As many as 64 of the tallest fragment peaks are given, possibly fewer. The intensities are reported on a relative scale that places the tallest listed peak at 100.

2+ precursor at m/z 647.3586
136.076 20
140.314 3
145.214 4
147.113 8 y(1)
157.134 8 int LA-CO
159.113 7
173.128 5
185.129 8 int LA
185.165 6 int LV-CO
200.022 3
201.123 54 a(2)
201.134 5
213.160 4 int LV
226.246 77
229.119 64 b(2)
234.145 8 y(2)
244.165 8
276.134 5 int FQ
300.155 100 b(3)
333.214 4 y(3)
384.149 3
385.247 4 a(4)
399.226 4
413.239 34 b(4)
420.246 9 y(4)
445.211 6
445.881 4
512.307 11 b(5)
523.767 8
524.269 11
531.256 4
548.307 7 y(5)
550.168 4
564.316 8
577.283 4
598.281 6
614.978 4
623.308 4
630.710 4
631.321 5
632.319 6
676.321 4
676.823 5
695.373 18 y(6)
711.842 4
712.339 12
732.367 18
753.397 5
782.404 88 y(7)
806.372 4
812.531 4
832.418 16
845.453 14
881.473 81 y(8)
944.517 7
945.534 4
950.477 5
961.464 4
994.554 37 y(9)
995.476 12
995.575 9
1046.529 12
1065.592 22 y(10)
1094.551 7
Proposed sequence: DLALVSFQSVSK (secure)
Mods: none
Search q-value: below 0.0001
Precursor neutral mass: 1292.703 Da

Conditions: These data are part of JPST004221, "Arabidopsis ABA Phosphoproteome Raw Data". Origin (species): Arabidopsis thaliana. Sample details: strain: Col-0; genotype: wild type; material: root; treatment: abscisic acid (ABA); dose: 50 µM; time: 0 min; extract: phosphopeptide enrichment (HAMMOC). Protein cleavage by trypsin. Fragment spectra were generated by HCD and measured on Q Exactive.